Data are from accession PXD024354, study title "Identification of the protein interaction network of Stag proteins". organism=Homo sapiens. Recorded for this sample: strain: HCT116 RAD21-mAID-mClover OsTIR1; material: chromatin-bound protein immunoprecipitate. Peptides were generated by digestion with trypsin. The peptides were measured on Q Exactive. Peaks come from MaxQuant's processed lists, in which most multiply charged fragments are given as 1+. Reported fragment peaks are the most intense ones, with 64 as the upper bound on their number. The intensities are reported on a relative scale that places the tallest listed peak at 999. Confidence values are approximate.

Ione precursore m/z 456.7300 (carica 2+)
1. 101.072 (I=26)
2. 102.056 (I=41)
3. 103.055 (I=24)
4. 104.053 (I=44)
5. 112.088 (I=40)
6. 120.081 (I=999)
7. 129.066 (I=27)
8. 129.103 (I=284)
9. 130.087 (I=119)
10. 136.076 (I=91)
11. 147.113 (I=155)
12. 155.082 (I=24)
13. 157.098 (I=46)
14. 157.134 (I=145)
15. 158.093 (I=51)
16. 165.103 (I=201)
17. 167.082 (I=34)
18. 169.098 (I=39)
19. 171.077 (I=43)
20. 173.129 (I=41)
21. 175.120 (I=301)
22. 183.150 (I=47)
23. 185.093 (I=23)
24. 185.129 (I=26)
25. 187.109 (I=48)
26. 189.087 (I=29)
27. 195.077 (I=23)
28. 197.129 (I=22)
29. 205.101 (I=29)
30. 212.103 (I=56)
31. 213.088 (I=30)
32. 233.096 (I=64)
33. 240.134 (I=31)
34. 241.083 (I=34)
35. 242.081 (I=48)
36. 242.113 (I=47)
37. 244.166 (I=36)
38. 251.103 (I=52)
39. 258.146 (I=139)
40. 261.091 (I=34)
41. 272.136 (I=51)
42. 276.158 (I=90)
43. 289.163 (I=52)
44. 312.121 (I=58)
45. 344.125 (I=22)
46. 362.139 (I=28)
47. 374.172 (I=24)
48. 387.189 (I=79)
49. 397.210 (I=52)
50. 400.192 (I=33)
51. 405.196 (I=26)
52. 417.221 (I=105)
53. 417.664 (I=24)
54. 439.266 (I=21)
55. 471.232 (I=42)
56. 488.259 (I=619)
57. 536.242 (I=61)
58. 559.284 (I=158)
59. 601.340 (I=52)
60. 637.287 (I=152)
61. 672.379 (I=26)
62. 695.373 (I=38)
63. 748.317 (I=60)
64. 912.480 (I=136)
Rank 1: [Gln->pyro-Glu]-QEAIAQNR
How sure: 99%
Other possibilities: nothing close
Modified residues: cyclisation to pyroglutamate on the N-terminus
Calculated monoisotopic mass: 911.4461 Da
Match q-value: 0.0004
From protein: Pre-mRNA-processing-splicing factor 8 (PRPF8, Q6P2Q9)
Species: Homo sapiens
Measured neutral mass: 911.445 Da
Explained peaks: 101.072 [imm(Q)], 102.056 [imm(E)], 112.088 [imm(R-NH3)], 158.093 [y(1)-NH3], 175.120 [y(1)], 213.088 [a(2)], 241.083 [b(2)], 272.136 [y(2)-NH3], 289.163 [y(2)], 312.121 [b(3)], 400.192 [y(3)-NH3], 417.221 [y(3)], 471.232 [y(4)-NH3], 488.259 [y(4)], 601.340 [y(5)], 672.379 [y(6)]